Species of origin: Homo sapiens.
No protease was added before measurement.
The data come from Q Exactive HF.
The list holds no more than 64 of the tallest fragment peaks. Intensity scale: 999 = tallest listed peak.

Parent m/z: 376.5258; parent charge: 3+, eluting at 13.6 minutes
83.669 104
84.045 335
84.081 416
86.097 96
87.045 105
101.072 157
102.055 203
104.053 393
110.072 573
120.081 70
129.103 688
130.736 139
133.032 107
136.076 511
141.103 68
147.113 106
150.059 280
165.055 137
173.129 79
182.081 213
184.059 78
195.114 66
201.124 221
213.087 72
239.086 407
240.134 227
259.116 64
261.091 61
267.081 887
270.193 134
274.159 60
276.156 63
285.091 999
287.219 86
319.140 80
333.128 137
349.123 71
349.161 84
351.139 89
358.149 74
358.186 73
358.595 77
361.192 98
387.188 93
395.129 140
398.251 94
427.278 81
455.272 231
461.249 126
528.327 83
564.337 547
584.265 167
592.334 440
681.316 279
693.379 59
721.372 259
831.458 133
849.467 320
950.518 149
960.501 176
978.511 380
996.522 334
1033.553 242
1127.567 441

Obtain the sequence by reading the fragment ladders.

The precursor ion at m/z 376.5258 carries charge 3+, so its neutral mass is 1126.556 Da.

b series, N-terminal residue first, counted from a proton (1.007):
b2 270.193: +269.186 = maybe L/I + R; order not shown
b3 398.251: +128.058 = Q
b4 455.272: +57.021 = G
b5 592.334: +137.062 = H
b6 721.372: +129.038 = E
b7 849.467: +128.095 = K
b8 978.511: +129.044 = E
Subtracting water and the last b ion from MH+: 131.04 = M

That gives [269.186 Da]QGHEKEM; these steps do not settle the rest.

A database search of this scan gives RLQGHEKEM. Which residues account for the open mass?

269.186 Da is RL, whose residues add up to 269.185.
Total: 1126.555 Da calculated, 1126.556 Da from the precursor.

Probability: 99%
Ions assigned:
ion	m/z
y1	150.059
b2	270.193
b3	398.251
b4	455.272
b5	592.334
b6	721.372
b6(2+)	361.192
b7	849.467
b8	978.511
y2-18	261.091
b7-18	831.458
b8-18	960.501
a4	427.278
a5	564.337
a6	693.379
a8	950.518
precursor	1127.567
int. EKE	387.188
immonium E-18	84.045
immonium K-17	84.081
immonium L/I	86.097
immonium Q	101.072
immonium E	102.055
immonium M	104.053
immonium H	110.072